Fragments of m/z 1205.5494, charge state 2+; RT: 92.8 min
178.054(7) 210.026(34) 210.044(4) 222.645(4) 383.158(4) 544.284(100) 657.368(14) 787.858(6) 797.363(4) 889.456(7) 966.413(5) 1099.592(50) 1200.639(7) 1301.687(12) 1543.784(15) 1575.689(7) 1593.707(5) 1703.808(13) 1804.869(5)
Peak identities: y(5)+ at 544.284, y(6)+ at 657.368, y(8)+ at 889.456, y(10)+ at 1099.592, y(11)+ at 1200.639, y(12)+ at 1301.687, y(15)+ at 1543.784, y(16)+ at 1703.808, y(17)+ at 1804.869
Proposed sequence: NSSDTTTC(cam)GGQTTPITMIPGSQR
Conf.: fairly confident
Modifications: carbamidomethylation on C8 | Calculated monoisotopic mass: 2409.0900 Da | Precursor error: -2.4 ppm | Bonds covered: 9 of 22 | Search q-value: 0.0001

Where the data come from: The sample was obtained from Arabidopsis thaliana. Sample conditions: strain: Col-0; material: flower buds. Protein digestion was performed with trypsin. Acquired on Q Exactive.